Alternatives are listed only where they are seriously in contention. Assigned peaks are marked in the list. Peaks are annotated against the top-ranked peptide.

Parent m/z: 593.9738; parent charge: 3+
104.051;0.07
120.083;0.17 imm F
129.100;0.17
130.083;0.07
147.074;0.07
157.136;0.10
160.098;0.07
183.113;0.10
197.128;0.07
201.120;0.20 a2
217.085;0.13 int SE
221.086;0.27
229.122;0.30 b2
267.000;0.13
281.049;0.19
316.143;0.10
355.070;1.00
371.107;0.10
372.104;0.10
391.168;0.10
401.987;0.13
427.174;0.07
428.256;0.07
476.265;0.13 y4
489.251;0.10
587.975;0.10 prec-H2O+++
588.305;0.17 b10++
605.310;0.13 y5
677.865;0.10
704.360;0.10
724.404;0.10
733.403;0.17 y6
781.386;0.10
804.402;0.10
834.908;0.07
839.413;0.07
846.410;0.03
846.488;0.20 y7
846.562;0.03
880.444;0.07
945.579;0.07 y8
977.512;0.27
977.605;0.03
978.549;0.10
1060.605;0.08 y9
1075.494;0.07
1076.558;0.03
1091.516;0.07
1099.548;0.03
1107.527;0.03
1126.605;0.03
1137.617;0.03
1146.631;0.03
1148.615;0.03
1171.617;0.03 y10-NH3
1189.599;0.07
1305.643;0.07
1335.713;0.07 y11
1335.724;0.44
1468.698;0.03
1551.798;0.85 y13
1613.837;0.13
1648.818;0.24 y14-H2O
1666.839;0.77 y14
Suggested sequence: LDSEFQDVIKEITDK, 99%
Mods: none
Calculated monoisotopic mass: 1778.8938 Da
Mass error: +3.2 ppm
Intensity explained: 42%
Bonds covered: 9 of 14
Neutral mass: 1778.900 Da
Order taken from the database: S3-E4, F5-Q6, I12-K15

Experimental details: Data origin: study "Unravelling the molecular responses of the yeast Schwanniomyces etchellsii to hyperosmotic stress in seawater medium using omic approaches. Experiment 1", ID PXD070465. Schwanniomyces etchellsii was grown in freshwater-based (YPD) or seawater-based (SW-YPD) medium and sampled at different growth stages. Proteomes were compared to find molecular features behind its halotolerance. The sample: organism: Schwanniomyces etchellsii; strain: CECT 11406; material: yeast cells. Protein cleavage by trypsin. The experiment used TripleTOF 6600+ as its mass spectrometer.